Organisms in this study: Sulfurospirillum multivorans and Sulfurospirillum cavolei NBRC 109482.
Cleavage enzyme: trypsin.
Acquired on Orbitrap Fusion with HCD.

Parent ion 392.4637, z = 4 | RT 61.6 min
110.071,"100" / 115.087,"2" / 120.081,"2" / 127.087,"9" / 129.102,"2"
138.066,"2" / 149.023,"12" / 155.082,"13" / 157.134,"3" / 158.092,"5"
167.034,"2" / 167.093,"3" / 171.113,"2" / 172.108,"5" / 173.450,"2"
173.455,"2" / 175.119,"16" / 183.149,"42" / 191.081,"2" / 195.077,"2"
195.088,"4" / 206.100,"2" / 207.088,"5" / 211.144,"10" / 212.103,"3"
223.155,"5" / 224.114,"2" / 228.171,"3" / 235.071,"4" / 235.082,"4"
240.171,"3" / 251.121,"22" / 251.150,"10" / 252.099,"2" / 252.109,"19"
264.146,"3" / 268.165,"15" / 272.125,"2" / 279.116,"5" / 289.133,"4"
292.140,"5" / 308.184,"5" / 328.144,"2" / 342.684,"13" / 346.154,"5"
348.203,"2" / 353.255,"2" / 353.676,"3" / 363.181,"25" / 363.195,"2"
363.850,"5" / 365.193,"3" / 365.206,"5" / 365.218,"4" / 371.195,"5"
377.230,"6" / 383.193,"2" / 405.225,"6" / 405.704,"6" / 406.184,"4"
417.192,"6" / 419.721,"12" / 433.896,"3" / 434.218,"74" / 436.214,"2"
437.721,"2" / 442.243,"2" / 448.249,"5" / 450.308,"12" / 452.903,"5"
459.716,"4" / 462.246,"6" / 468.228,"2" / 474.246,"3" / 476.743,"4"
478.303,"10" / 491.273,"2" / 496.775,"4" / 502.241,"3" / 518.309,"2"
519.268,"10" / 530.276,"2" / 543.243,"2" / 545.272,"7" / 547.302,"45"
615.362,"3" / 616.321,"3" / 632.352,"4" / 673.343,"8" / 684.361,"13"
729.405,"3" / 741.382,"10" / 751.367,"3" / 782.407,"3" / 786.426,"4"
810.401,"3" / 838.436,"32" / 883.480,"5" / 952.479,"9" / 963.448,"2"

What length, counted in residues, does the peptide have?
Residues: 15.

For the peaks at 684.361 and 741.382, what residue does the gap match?
Here the gap is 57.021, a match for glycine (G) with its residue mass of 57.021.

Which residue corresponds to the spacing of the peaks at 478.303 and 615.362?
The distance between the peaks is 137.059, which fits the residue mass of histidine (H), 137.059.

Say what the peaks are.
y1 = 175.119 | y3 = 363.181 | y4 = 434.218 | y5 = 547.302 | y6 = 684.361 | y6++ = 342.684 | y7 = 741.382 | y7++ = 371.195 | y8 = 838.436 | y8++ = 419.721 | y9 = 952.479 | y9++ = 476.743 | y10++ = 545.272 | y10+++ = 363.850 | y12+++ = 433.896 | y13+++ = 452.903 | b2 = 211.144 | b3 = 268.165 | b4 = 365.218 | b5 = 478.303 | b6 = 615.362 | b6++ = 308.184 | b7 = 729.405 | b7++ = 365.206 | b9 = 883.480 | b9++ = 442.243 | y1-NH3 = 158.092 | y2-NH3 = 289.133 | y3-NH3 = 346.154 | y4-NH3 = 417.192 | y5-NH3 = 530.276 | y9-NH3++ = 468.228 | a2 = 183.149 | a3 = 240.171 | a5 = 450.308 | internal-GP-CO = 127.087 | internal-GP = 155.082 | internal-GH-CO = 167.093 | internal-LG = 171.113 | internal-GH = 195.088 | internal-NP = 212.103 | internal-LH-CO = 223.155 | internal-HN-CO = 224.114 | internal-LH = 251.150 | internal-HN = 252.109 | internal-PGH = 292.140 | internal-PLH = 348.203 | internal-LHN = 365.193 | internal-GPLH = 405.225 | internal-HNPG = 406.184 | internal-PLHN = 462.246 | internal-PLHNPG = 616.321 | imm(H) = 110.071

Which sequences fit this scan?
PLGPLHNPGHLAGMR (0.99)

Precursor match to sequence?
Calculated m/z 392.4635 implies an error of +0.5 ppm.